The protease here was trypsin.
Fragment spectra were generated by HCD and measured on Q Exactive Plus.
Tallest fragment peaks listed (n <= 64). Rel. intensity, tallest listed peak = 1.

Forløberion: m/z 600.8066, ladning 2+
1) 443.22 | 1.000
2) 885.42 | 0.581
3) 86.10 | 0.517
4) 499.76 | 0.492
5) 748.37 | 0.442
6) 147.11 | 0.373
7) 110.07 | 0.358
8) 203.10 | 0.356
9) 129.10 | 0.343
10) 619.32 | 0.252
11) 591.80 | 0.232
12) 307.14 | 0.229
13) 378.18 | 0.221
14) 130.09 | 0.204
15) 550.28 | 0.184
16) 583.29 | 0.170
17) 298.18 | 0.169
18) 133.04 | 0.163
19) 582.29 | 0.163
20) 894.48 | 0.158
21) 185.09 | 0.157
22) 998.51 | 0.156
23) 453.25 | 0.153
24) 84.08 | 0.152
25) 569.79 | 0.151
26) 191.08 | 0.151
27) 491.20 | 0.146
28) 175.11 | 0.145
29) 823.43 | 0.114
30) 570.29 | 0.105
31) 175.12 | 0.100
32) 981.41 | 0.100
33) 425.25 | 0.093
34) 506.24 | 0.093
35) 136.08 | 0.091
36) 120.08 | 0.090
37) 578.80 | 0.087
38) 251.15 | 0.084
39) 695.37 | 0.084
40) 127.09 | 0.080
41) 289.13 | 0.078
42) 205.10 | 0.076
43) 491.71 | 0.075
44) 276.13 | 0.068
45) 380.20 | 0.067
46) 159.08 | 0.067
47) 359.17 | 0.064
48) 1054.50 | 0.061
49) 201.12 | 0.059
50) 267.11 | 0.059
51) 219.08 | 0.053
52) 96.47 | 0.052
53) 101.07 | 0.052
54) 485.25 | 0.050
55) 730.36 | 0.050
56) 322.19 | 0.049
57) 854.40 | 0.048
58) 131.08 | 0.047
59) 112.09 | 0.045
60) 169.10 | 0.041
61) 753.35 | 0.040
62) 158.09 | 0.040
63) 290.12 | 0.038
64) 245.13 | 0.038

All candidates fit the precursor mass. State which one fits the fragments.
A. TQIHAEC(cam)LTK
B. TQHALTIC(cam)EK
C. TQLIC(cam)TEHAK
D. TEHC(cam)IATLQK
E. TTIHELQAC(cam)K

Final answer: E, TTIHELQAC(cam)K. Number of matched b and y ions: 3 for A, 3 for B, 3 for C, 3 for D and 17 for E.

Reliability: 99%
Ions assigned: 84.08 -> K-NH3 immonium; 86.10 -> L/I immonium; 101.07 -> Q immonium; 110.07 -> H immonium; 129.10 -> y1-H2O; 130.09 -> y1-NH3; 133.04 -> C(cam) immonium; 147.11 -> y1; 175.11 -> a2; 185.09 -> b2-H2O; 203.10 -> b2; 251.15 -> IH internal; 267.11 -> HE internal; 289.13 -> y2-H2O; 290.12 -> y2-NH3; 298.18 -> b3-H2O; 307.14 -> y2; 378.18 -> y3; 380.20 -> IHE internal; 425.25 -> a4; 443.22 -> y7^2; 453.25 -> b4; 499.76 -> y8^2; 506.24 -> y4; 550.28 -> y9^2; 582.29 -> b5; 591.80 -> p-H2O^2; 619.32 -> y5; 695.37 -> b6; 748.37 -> y6; 823.43 -> b7; 885.42 -> y7; 998.51 -> y8; 1054.50 -> b9